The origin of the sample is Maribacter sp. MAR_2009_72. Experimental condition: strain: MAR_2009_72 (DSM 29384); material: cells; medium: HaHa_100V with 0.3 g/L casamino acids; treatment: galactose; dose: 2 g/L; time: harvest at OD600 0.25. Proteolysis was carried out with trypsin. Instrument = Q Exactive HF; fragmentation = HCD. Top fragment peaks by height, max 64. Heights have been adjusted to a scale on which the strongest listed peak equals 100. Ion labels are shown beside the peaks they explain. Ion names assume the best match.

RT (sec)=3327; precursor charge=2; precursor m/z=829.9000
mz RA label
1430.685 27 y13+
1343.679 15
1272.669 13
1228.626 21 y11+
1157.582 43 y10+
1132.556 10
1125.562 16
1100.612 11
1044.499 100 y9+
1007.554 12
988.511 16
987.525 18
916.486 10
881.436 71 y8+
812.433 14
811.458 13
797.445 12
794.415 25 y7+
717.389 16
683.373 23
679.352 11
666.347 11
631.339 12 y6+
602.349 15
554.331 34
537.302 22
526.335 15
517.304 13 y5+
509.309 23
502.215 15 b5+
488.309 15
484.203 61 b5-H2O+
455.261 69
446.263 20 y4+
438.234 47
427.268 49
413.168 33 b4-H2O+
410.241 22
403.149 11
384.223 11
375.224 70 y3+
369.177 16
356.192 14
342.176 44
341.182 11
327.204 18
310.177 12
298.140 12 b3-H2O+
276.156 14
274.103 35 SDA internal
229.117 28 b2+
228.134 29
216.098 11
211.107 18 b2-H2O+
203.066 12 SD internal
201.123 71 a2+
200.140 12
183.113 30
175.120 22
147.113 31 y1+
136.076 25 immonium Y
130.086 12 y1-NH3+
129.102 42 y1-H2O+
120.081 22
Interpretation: EVSDALYSYNAALDK
Chance of being right: 99%
Mods: none
Theoretical neutral mass: 1657.7835 Da
Intensity explained: 50%
Cleavages seen: 11 of 14
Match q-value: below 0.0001
Neutral mass: 1657.785 Da